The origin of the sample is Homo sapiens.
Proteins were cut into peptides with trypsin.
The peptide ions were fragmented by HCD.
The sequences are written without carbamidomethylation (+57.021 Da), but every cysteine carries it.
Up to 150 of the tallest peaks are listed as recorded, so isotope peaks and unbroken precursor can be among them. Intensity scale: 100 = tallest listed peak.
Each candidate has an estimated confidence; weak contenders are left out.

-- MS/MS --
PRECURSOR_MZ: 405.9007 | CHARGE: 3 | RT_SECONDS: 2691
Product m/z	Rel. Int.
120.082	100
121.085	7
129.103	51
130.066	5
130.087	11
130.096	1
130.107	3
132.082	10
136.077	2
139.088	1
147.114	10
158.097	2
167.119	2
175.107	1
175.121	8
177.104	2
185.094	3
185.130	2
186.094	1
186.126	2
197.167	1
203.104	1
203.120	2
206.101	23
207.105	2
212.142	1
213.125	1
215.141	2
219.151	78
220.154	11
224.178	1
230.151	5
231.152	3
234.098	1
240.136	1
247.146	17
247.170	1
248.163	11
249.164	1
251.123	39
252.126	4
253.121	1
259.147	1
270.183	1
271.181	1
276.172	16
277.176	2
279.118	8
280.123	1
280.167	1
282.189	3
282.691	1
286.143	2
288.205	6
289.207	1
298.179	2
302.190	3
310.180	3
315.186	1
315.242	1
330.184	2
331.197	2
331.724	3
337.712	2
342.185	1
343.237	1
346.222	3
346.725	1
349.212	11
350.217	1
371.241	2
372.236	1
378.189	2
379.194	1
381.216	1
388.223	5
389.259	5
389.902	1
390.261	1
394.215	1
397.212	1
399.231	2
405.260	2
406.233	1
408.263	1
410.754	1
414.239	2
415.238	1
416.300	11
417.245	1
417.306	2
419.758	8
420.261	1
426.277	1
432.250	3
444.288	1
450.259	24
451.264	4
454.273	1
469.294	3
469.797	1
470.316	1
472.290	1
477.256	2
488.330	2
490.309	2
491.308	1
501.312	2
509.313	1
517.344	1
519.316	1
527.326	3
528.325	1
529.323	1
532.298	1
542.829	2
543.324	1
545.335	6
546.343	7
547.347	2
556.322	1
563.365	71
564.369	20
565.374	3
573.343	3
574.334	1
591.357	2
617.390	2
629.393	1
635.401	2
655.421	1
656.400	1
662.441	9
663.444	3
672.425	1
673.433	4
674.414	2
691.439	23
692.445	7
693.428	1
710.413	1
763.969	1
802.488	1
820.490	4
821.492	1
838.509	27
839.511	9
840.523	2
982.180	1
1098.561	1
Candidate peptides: {"MFVFKITTTK": "99%"}
Modified residues: none
Chemical formula: C58H94N12O14S
Calculated mass: 1214.6733 Da
From protein: Pleckstrin (PLEK, P08567)
Location: 66-75
Taxon: Homo sapiens
Residues whose order the peaks leave open: K5-I6
Assigned peaks: 147.11 -> y1; 248.16 -> y2; 349.21 -> y3; 175.11 -> y3 2+; 450.26 -> y4; 691.44 -> y6; 346.22 -> y6 2+; 838.51 -> y7; 419.76 -> y7 2+; 469.29 -> y8 2+; 542.83 -> y9 2+; 279.12 -> b2; 378.19 -> b3; 129.10 -> y1-H2O; 130.09 -> y1-NH3; 230.15 -> y2-H2O; 331.20 -> y3-H2O; 432.25 -> y4-H2O; 545.34 -> y5-H2O; 673.43 -> y6-H2O; 674.41 -> y6-NH3; 337.71 -> y6-NH3 2+; 820.49 -> y7-H2O; 410.75 -> y7-H2O 2+; 251.12 -> a2; 185.09 -> int TT-H2O; 203.10 -> int TT; 215.14 -> int IT; 219.15 -> int FV-CO; 247.15 -> int FV; 276.17 -> int FK; 343.24 -> int KIT; 389.26 -> int FKI; 394.22 -> int FVF; 444.29 -> int KITT; 488.33 -> int VFKI; 490.31 -> int FKIT; 120.08 -> Imm-F; 121.09 -> Imm-F 13C; 220.15 -> int FV-CO 13C; 249.16 -> y2 13C; 252.13 -> a2 13C; 277.18 -> int FK 13C; 280.12 -> b2 13C; 346.73 -> y6 2+ 13C; 350.22 -> y3 13C; 379.19 -> b3 13C; 390.26 -> int FKI 13C; 420.26 -> y7 2+ 13C; 451.26 -> y4 13C; 469.80 -> y8 2+ 13C; 491.31 -> int FKIT 13C; 692.45 -> y6 13C; 821.49 -> y7-H2O 13C; 839.51 -> y7 13C